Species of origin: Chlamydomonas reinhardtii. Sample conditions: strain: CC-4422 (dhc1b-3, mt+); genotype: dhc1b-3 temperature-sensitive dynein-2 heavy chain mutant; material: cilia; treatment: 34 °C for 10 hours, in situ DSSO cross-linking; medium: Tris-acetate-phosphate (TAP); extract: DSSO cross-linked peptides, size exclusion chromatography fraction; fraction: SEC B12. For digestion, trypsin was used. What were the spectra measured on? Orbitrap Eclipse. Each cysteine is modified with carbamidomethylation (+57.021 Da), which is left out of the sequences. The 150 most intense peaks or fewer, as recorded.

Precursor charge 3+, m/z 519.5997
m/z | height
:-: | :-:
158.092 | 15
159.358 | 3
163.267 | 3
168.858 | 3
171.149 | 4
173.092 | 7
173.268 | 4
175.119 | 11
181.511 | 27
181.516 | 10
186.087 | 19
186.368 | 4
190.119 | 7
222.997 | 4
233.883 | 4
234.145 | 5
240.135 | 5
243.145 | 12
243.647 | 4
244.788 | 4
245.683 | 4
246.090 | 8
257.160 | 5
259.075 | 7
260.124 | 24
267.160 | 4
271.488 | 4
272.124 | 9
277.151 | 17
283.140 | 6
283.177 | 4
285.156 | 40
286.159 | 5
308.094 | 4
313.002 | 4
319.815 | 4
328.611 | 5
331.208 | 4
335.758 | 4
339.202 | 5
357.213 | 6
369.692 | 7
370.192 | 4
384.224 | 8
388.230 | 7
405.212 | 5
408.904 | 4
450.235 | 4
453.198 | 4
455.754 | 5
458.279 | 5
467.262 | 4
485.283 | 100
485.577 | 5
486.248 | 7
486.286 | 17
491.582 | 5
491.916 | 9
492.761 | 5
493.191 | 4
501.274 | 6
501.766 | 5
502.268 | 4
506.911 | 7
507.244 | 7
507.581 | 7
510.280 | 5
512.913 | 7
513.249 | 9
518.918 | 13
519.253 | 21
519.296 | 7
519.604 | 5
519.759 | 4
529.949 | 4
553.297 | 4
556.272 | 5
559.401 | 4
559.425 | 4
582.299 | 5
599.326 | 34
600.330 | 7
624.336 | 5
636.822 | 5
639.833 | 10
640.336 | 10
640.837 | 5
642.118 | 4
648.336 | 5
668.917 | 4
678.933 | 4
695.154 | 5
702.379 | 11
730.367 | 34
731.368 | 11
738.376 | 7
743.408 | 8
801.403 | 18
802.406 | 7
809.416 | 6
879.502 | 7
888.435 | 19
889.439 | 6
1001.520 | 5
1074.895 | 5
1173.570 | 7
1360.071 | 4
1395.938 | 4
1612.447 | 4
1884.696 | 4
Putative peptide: NAVVGDLSAMNPGGVR - very high, 99%
Modified residues: none | Backbone bonds with an ion: 12 of 15 | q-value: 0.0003 | Protein match: Serine hydroxymethyltransferase (CHLRE_06g293950v5, A0A2K3DQH9) | Species: Chlamydomonas reinhardtii | Order taken from the database: N1-A2, G5-D6, G14-V15
Matched peaks: a2 158.092 | y1 175.119 | b2 186.087 | y5²⁺ 243.145 | y5²⁺ M+1 243.647 | internal-MN 246.090 | a3 257.160 | internal-VGD 272.124 | b3 285.156 | b3 M+1 286.159 | y3 331.208 | b4 384.224 | y4 388.230 | y5 485.283 | y5 M+1 486.286 | precursor³⁺ 519.604 | b6 556.272 | y6-NH3 582.299 | y6 599.326 | y6 M+1 600.330 | y13²⁺ 636.822 | y7 730.367 | y7 M+1 731.368 | b8-H2O 738.376 | y8 801.403 | y8 M+1 802.406 | b9-H2O 809.416 | y9 888.435 | y9 M+1 889.439 | y10 1001.520 | y12 1173.570